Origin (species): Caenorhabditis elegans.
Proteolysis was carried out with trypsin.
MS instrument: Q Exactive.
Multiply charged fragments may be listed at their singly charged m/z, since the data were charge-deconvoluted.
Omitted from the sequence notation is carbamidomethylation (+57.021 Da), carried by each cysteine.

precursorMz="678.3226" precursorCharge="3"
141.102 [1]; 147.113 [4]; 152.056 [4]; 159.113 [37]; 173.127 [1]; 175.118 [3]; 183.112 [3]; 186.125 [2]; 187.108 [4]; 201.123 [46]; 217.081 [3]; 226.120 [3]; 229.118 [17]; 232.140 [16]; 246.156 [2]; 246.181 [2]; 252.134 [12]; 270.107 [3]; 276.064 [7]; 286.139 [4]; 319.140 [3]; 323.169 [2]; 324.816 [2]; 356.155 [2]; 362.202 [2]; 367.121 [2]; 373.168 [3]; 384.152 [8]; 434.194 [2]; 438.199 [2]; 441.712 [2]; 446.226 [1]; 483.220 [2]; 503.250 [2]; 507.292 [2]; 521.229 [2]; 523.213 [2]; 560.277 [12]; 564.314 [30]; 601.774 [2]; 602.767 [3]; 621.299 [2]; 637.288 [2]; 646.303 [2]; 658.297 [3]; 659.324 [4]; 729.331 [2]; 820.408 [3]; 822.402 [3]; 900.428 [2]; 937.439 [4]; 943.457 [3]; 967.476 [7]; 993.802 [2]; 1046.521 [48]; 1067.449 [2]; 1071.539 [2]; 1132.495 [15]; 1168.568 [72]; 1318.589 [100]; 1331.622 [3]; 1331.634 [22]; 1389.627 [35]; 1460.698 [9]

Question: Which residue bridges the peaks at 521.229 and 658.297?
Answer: Here the gap is 137.068, a match for histidine (H) with its residue mass of 137.059.

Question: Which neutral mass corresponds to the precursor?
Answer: 2031.946 Da. Working: subtract the proton mass 1.00728 from the m/z, then multiply by 3.

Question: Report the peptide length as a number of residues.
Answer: It has 19 residues.

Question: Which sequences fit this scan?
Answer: DLGSSEIYPQTLAHSSN[Deamidated]GR
Est. probability: 98%
Close rivals: n/a

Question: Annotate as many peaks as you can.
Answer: y1 (175.12); a2 (201.12); b2 (229.12); y2 (232.14); b3 (286.14); y7-H2O 2+ (356.16); b4 (373.17); y4 (434.19); internal EIYP (503.25); y5 (521.23); y6 (658.30); y7 (729.33); y9 (943.46); y11 (1168.57); y12 (1331.63)

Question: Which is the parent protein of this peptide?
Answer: Probable coatomer subunit beta' (copb-2, Q20168), residues 350 to 368.

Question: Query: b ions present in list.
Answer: b2, b3 and b4.

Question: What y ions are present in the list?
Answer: y1, y2, y4, y5, y6, y7, y9, y11 and y12.